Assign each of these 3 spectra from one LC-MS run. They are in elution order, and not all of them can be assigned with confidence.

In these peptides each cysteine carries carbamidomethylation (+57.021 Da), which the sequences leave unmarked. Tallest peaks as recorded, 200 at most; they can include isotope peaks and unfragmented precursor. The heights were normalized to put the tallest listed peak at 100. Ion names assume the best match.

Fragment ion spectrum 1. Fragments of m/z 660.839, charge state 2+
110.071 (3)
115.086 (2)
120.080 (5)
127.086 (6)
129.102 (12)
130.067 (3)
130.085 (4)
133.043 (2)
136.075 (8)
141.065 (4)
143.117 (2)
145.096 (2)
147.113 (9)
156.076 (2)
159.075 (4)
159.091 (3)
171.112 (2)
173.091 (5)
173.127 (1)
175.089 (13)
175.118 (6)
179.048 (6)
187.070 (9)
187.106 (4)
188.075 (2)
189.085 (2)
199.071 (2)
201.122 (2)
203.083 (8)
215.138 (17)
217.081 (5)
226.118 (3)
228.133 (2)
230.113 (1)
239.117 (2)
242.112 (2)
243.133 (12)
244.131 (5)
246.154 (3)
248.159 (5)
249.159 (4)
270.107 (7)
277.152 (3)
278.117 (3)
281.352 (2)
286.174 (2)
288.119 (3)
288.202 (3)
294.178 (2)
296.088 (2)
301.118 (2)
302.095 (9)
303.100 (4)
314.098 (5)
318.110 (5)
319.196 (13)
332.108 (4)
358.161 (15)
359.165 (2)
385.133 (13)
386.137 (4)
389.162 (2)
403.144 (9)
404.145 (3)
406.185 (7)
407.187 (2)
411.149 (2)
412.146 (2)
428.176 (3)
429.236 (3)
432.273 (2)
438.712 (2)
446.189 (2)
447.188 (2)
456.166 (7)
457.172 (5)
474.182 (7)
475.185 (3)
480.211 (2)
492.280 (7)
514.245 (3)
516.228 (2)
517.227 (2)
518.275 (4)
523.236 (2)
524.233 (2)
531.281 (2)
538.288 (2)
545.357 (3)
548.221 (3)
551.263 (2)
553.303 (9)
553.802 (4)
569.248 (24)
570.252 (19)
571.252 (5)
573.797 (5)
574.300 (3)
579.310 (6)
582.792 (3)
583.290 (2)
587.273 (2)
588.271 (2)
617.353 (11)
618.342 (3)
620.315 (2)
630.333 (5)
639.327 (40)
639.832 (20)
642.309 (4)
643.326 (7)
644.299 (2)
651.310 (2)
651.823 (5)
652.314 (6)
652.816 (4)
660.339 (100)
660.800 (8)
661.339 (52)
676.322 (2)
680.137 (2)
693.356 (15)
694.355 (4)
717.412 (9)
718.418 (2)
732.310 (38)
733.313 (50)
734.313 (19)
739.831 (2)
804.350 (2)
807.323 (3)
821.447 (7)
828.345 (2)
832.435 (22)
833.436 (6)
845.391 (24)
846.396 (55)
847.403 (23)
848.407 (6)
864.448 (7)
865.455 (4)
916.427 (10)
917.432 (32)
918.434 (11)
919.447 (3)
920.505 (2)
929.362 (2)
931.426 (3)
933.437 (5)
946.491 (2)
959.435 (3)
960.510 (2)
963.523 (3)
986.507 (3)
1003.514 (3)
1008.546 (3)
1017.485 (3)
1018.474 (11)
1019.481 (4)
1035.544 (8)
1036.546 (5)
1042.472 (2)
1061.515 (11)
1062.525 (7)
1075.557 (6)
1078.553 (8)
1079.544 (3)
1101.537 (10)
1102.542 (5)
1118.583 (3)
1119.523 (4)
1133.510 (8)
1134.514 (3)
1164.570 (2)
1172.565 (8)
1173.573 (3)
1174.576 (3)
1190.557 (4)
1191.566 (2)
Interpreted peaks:
y1+ +K 147.113
y2+ +F 294.178
y4+ +PT 492.280
y5+ +S 579.310
y6+ +N 693.356
y7+ +K[Carbamyl] 864.448
y8+ +V 963.523
y9+ +D 1078.553
b2+ +LE 243.133
b3+ +D 358.161
y1-H2O+ 129.102
y1-NH3+ 130.085
y2-NH3+ 277.152
y6-NH3+ 676.322
y8-NH3+ 946.491
y9-NH3+ 1061.515
y10-NH3+ 1190.557
a2+ 215.138
immonium F 120.080
b3+ isotope 359.165
y6+ isotope 694.355
y7+ isotope 865.455
y9-NH3+ isotope 1062.525
y10-NH3+ isotope 1191.566
Proposed sequence: LEDVK[Carbamyl]NSPTFK
Probability: 0.90
Cleavages seen: 8 of 10

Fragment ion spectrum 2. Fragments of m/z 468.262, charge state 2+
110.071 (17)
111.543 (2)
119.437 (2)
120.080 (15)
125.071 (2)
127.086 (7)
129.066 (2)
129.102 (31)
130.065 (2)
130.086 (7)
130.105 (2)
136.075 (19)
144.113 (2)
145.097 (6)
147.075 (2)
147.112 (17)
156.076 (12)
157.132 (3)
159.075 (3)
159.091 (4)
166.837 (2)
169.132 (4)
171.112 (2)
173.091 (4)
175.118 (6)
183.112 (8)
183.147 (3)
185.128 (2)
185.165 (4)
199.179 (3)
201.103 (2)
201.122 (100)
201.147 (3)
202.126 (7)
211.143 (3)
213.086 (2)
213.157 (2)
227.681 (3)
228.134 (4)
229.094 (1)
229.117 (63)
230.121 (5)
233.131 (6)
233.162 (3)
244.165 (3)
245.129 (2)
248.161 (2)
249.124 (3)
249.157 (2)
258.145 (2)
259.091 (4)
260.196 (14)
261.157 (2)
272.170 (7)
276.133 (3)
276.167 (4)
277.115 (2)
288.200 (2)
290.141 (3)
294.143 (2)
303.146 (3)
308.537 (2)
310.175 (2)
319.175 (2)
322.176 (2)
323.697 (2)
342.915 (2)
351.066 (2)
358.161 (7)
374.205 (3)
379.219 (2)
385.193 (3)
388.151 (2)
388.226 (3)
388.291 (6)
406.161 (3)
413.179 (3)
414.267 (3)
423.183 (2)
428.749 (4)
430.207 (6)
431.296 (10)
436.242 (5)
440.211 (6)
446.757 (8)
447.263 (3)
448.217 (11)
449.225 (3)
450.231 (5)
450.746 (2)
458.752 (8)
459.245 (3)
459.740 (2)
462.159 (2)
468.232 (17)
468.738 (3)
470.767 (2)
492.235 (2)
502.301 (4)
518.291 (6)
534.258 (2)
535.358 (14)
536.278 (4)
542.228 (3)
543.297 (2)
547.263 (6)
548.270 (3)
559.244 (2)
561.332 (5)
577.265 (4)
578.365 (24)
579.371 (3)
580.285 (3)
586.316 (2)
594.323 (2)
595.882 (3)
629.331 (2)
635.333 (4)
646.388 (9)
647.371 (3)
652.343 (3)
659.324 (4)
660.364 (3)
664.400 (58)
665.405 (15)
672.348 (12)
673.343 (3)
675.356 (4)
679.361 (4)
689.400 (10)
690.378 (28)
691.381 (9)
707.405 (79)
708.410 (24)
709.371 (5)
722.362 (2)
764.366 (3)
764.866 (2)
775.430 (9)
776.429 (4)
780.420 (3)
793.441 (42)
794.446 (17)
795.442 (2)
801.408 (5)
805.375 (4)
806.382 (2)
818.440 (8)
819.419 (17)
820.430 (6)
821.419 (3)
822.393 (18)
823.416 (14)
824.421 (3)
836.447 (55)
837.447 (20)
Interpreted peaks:
y1+ +K 147.112
y2+ +L 260.196
y3+ +K[Carbamyl] 431.296
y4+ +F 578.365
y5+ +E 707.405
y6+ +E 836.447
b2+ +VE 229.117
b3+ +E 358.161
y1-H2O+ 129.102
y1-NH3+ 130.086
y3-NH3+ 414.267
y4-NH3+ 561.332
y5-H2O+ 689.400
y5-NH3+ 690.378
y6-H2O+ 818.440
y6-NH3+ 819.419
a2+ 201.122
internal EF-CO 249.124
internal EE 259.091
internal EF 277.115
internal FK[Carbamyl] 319.175
internal EEF-H2O 388.151
internal EEF 406.161
internal EFK[Carbamyl]-H2O 430.207
internal EFK[Carbamyl] 448.217
immonium F 120.080
y1-H2O+ isotope 130.105
a2+ isotope 202.126
b2+ isotope 230.121
y4+ isotope 579.371
y5-NH3+ isotope 691.381
y5+ isotope 708.410
y6+ isotope 837.447
Proposed sequence: VEEFK[Carbamyl]LK
Probability: 0.90
Cleavages seen: 6 of 6

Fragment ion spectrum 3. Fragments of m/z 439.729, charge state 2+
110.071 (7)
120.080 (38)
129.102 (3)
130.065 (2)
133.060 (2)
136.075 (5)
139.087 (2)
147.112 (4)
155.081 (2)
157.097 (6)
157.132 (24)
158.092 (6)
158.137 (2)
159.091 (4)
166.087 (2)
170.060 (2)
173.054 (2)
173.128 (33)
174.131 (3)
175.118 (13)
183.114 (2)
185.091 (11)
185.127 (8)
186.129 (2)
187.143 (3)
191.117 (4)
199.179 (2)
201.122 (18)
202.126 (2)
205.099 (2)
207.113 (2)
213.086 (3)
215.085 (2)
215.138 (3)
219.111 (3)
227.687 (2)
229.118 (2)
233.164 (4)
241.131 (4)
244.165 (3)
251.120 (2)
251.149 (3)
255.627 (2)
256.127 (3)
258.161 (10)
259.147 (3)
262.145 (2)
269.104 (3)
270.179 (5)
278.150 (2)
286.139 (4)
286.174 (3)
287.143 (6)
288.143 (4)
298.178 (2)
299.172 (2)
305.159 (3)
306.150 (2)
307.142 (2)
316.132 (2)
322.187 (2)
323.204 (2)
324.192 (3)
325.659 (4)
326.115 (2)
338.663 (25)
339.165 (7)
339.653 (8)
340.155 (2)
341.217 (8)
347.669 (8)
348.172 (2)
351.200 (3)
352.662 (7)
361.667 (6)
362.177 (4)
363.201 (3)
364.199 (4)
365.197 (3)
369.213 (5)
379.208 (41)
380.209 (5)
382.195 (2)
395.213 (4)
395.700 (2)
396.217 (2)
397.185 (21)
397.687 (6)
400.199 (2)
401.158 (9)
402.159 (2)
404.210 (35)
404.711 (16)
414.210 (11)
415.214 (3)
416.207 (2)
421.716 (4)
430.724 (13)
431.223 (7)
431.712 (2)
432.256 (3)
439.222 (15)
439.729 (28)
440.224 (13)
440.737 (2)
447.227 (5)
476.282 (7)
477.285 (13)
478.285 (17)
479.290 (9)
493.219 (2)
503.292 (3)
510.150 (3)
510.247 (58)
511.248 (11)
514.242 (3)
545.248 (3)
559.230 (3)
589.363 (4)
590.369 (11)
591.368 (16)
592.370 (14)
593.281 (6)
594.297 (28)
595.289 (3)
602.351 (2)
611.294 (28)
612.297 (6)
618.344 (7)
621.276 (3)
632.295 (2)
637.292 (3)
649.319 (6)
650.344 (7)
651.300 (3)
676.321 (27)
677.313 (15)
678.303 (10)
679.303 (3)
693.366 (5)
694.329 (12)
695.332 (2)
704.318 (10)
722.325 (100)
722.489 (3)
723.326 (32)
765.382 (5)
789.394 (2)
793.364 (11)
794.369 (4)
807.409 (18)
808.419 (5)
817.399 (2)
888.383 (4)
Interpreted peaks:
y1+ +R 175.118
y2+ +F 322.187
y3+ +G 379.208
y4+ +M 510.247
y4++ 255.627
y5+ +T 611.294
y5++ 306.150
y6+ +T[Dehydrated] 694.329
y6++ 347.669
y7+ +L 807.409
y7++ 404.210
b2+ +AL 185.127
b4+ +T[Dehydrated]T 369.213
y1-NH3+ 158.092
y2-NH3+ 305.159
y3-NH3+ 362.177
y4-NH3+ 493.219
y5-H2O+ 593.281
y6-H2O+ 676.321
y6-H2O++ 338.663
y7-NH3++ 395.700
b4-H2O+ 351.200
a2+ 157.132
a4+ 341.217
p-H2O++ 430.724
p++ 439.729
internal T[Dehydrated]T-CO 157.097
internal T[Dehydrated]T 185.091
internal T[Dehydrated]TM 316.132
immonium F 120.080
a2+ isotope 158.137
b2+ isotope 186.129
y6-H2O++ isotope 339.165
y6++ isotope 348.172
y3+ isotope 380.209
y7++ isotope 404.711
p-H2O++ isotope 431.223
y4+ isotope 511.248
y5+ isotope 612.297
y6+ isotope 695.332
y7+ isotope 808.419
Proposed sequence: ALT[Dehydrated]TMGFR
Probability: 0.65
Other possibilities: ALTT[Dehydrated]MGFR [0.25]
Positional isomers that this scan does not fully resolve.

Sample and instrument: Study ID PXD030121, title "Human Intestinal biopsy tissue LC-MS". Species of origin: Homo sapiens. The sample: material: colon biopsy tissue; clinical group: severe ulcerative colitis; treatment: none (no infliximab history). Cleavage enzyme: trypsin. Fragment spectra were generated by HCD and measured on Orbitrap Exploris 480.